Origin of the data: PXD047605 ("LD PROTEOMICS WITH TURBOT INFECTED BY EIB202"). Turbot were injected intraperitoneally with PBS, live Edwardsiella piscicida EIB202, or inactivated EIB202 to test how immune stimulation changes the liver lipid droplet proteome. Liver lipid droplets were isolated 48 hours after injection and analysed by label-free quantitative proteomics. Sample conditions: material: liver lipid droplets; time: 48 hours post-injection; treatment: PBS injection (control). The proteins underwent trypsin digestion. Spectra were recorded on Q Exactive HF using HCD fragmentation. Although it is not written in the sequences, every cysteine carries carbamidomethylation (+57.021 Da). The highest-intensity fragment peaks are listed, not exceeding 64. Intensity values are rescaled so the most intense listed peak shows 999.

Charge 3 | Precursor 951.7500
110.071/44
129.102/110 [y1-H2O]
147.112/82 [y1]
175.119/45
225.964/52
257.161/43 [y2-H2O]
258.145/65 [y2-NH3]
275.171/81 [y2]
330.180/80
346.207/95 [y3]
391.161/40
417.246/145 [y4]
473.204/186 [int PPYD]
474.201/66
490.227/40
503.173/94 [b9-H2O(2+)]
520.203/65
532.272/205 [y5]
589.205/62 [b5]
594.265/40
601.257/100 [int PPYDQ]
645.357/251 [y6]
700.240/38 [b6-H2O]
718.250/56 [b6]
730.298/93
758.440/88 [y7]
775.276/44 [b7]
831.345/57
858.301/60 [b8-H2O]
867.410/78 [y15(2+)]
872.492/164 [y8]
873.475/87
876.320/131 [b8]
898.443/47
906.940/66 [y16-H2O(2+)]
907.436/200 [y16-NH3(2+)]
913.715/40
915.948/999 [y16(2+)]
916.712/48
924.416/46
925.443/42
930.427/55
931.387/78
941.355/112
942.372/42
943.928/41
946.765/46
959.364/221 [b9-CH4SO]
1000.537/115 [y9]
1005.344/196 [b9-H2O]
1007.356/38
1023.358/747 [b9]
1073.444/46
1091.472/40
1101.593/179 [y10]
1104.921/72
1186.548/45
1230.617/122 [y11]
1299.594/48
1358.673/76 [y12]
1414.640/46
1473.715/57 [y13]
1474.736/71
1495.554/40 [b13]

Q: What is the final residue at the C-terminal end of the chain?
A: Lysine, i.e. K.

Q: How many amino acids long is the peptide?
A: Number of residues: 25.

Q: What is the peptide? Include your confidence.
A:
- KDDDDEGTM[Oxidation]PPYDQETQNLIDAAQK (0.99)

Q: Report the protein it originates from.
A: Phosphodiesterase (SMAX5B_020924, A0A2U9CXA0), residues 997 to 1021; number of other genes with the same peptide: 2.

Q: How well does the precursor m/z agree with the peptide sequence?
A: Using the theoretical m/z of 951.7504, one obtains an error of -0.4 ppm.

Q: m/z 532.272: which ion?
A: Peak m/z 532.272 -> y5: the last 5 residues (DAAQK), charge 1+.